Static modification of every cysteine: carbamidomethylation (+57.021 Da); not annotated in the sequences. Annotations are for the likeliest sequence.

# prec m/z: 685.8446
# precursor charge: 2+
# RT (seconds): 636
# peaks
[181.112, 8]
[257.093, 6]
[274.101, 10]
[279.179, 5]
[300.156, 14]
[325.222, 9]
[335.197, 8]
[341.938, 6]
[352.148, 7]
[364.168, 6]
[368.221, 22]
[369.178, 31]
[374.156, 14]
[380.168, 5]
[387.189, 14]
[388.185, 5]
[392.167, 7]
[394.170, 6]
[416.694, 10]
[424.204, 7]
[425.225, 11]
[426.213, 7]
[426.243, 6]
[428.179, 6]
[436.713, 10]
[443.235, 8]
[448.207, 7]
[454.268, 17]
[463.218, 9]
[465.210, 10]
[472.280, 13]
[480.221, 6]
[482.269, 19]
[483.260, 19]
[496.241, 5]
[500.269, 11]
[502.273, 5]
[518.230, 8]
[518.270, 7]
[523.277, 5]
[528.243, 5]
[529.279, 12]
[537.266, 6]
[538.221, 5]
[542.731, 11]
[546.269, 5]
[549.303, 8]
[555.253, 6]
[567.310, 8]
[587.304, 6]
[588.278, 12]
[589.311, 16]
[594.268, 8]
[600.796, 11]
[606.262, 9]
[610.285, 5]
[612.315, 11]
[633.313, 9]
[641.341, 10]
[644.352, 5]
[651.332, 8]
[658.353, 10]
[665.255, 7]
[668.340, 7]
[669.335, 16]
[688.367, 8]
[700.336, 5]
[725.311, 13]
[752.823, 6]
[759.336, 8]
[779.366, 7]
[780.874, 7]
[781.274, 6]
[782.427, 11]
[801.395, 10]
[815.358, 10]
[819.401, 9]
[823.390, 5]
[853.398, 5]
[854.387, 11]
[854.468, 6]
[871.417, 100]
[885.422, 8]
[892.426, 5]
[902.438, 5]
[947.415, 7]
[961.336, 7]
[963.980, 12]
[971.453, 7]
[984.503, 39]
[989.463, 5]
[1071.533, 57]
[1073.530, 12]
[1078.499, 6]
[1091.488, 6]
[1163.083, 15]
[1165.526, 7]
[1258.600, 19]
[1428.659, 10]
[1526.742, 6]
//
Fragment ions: GES internal = 274.101, b3 = 300.156, b4-H2O = 369.178, b4 = 387.189, PYM internal = 392.167, y3 = 425.225, a5 = 472.280, b5-H2O = 482.269, b5 = 500.269, y4 = 588.278, y9²⁺ = 600.796, b6-H2O = 668.340, y6-NH3 = 854.387, y6 = 871.417, y7 = 984.503, y8 = 1071.533
Sequence: LGESIWPYMFK (confidence 0.99)
Error: +0.4 ppm | Intensity explained: 35% | Bond coverage: 6 of 10 | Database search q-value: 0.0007 | Protein match: Beta-xylanase (Cthe_2590, A3DIL1) | Precursor neutral mass: 1369.675 Da | Residues the ladder does not order: L1-G2, W6-P7, M9-K11

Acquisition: Taxon: Acetivibrio thermocellus DSM 2360. Conditions of this sample: strain: DSM 2360; material: secretome; medium: MTC medium with cellobiose. Enzyme: trypsin. Mass spectrometer used: timsTOF HT.